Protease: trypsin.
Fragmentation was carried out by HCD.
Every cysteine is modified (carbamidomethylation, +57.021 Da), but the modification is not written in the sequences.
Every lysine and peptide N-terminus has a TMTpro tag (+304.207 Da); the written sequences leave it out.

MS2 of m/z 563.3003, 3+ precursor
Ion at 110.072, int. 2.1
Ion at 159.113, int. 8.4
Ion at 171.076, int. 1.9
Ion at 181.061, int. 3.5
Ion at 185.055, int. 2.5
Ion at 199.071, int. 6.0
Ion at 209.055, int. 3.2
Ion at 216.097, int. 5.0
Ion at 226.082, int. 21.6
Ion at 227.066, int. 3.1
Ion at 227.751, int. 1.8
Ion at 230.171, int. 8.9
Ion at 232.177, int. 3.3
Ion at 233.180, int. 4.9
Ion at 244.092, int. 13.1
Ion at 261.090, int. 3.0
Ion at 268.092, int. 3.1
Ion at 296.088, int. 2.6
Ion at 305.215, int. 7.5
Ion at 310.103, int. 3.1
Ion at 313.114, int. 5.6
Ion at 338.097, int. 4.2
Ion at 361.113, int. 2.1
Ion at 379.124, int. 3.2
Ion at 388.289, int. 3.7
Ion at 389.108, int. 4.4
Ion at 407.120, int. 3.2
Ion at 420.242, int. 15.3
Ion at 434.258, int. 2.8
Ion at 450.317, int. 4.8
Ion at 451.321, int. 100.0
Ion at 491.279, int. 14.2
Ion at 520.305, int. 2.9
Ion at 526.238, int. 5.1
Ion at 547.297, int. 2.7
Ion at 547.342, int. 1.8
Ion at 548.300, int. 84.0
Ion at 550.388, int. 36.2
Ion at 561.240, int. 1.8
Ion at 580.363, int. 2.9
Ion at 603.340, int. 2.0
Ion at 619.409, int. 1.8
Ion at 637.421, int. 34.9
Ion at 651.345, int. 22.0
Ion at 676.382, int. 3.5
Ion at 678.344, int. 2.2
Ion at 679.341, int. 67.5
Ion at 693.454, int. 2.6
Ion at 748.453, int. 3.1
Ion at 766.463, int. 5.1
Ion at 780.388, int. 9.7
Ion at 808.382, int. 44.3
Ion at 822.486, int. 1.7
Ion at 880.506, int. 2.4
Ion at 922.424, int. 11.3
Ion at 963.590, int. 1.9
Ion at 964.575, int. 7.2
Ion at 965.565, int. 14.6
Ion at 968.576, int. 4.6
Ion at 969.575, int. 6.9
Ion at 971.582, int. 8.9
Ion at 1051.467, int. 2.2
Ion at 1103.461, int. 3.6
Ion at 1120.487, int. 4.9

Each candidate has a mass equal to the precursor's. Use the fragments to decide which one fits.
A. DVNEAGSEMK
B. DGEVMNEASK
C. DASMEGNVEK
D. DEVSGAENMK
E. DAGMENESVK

It's E: DAGMENESVK. Looking at matched b and y ions, we get 2 for A, 2 for B, 4 for C, 2 for D and 12 for E.

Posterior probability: 0.99
Fragment ions:
* 216.097 = int(EN-CO)
* 226.082 = int(EN-H2O)
* 244.092 = int(EN)
* 261.090 = int(ME)
* 305.215 = intact tag
* 420.242 = b1
* 451.321 = y1
* 491.279 = b2
* 520.305 = a3
* 548.300 = b3
* 550.388 = y2
* 619.409 = y3-H2O
* 637.421 = y3
* 651.345 = a4
* 679.341 = b4
* 748.453 = y4-H2O
* 766.463 = y4
* 780.388 = a5
* 808.382 = b5
* 880.506 = y5
* 922.424 = b6
* 1051.467 = b7
* 1120.487 = b8-H2O